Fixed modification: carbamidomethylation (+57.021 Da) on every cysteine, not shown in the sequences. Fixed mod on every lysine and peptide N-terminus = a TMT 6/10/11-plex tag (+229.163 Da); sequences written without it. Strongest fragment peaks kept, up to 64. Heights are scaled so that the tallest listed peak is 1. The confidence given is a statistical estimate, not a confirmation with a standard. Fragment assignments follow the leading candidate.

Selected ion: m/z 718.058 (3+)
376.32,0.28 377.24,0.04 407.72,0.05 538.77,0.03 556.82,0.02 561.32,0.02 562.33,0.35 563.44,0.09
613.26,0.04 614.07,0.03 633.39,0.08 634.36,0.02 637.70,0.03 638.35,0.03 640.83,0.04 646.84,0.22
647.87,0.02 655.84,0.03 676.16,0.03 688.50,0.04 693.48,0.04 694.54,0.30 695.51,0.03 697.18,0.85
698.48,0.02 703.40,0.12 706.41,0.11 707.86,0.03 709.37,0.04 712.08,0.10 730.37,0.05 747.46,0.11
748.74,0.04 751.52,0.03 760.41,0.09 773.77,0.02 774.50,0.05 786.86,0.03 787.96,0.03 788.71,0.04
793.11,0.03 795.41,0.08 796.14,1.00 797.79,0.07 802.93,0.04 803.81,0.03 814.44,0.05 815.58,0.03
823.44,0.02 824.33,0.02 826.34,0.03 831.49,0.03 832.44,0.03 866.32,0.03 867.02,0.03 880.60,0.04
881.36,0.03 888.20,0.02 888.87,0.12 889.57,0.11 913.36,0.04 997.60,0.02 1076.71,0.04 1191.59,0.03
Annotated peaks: 376.32 y1 +K, 562.33 y2 +W, 633.39 y3 +A, 747.46 y4 +N, 1191.59 b7, 646.84 b8++ +T, 703.40 b9++ +L, 760.41 b10++ +N, 796.14 b11++ +A, 694.54 b9-H2O++, 888.87 b12++ or y12-H2O++, 712.08 prec-H2O+++, 377.24 y1 isotope, 563.44 y2 isotope, 634.36 y3 isotope
Best match: QWQQLYDTLNAWK (99%)
Modified residues: only the fixed ones
Chemical formula: C95[13C]8H152N22[15N]2O26
Share of listed intensity explained: 53%
Backbone bonds with an ion: 6 of 12
Source protein: Eukaryotic translation initiation factor 3 subunit M (EIF3M, Q7L2H7)
Observed mass: 2151.152 Da

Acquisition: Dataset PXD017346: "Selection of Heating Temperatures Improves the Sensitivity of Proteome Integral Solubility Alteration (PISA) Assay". The sample under study is from Homo sapiens. Recorded for this sample: material: cell line lysate. Enzymatic digestion was performed using trypsin. Fragmentation: CID; instrument: Orbitrap Fusion. Expect fragment mass errors of up to 0.5 m/z.